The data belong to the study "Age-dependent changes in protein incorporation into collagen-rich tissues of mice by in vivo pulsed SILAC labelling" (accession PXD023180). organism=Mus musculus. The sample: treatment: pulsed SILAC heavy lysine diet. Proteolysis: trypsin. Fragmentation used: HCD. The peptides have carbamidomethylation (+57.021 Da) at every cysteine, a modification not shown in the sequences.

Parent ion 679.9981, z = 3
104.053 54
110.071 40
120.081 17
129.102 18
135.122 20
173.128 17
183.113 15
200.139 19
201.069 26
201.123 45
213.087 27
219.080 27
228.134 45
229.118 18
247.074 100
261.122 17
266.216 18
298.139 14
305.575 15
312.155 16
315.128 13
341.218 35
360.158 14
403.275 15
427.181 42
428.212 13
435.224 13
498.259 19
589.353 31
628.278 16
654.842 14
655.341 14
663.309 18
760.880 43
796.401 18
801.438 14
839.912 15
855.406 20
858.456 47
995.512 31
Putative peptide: MDISAPDVDVHGPDWHLK(+6.02)
How sure: almost certain
Modifications: a heavy SILAC label on K18; Elemental formula: C84[13C]6H134N24O28S; Calculated monoisotopic mass: 2036.9721 Da; Precursor error: +0.2 ppm; Bonds covered: 11 of 17; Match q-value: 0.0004; Organism: Mus musculus; Residues whose order the peaks leave open: M1-D2, P6-D7, V8-V10, P13-D14, L17-K18
Peak assignments: 266.216 is y2, 403.275 is y3, 589.353 is y4, 801.438 is y6, 858.456 is y7, 995.512 is y8, 498.259 is y8^2+, 654.842 is y11^2+, 760.880 is y13^2+, 796.401 is y14^2+, 839.912 is y15^2+, 247.074 is b2, 360.158 is b3, 135.122 is y1-H2O, 219.080 is a2, 173.128 is int. IS-CO, 183.113 is int. IS-H2O, 201.123 is int. IS, 213.087 is int. PD, 229.118 is int. DI, 312.155 is int. PDV, 427.181 is int. PDVD, 663.309 is int. PDVDVH, 104.053 is imm(M), 110.071 is imm(H), 655.341 is y11^2+ 13C